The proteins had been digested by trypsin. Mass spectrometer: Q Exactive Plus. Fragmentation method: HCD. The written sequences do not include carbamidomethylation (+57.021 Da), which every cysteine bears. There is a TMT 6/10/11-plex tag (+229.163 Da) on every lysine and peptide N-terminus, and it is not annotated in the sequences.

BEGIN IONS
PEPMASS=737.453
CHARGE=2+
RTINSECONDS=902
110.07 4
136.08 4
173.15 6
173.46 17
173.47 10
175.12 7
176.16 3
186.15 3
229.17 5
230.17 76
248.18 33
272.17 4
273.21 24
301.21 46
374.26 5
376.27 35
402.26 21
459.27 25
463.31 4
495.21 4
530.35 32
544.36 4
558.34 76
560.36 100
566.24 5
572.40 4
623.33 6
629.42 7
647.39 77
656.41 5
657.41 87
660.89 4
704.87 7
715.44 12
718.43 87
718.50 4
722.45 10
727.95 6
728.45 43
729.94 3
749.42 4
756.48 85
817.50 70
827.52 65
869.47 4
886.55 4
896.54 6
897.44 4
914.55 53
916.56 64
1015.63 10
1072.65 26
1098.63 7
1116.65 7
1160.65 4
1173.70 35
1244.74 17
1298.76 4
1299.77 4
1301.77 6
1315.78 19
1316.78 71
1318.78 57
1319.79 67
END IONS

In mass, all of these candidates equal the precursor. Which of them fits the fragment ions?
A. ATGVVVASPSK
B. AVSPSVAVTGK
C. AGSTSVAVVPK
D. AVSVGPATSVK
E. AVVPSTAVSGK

Pick A, ATGVVVASPSK. The number of matched b and y ions is 19 for A, 5 for B, 5 for C, 4 for D and 4 for E.

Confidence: confident, 99%
Peak annotations:
mz,ion
230.17,tag ion
273.21,a1
301.21,b1
374.26,a2
376.27,y1
402.26,b2
459.27,b3
463.31,y2
530.35,a4
558.34,b4
560.36,y3
629.42,a5
647.39,y4
657.41,b5
718.43,y5
728.45,p-H2O 2+
756.48,b6
817.50,y6
827.52,b7
886.55,a8
896.54,b8-H2O
914.55,b8
916.56,y7
1015.63,y8
1072.65,y9
1098.63,b10
1173.70,y10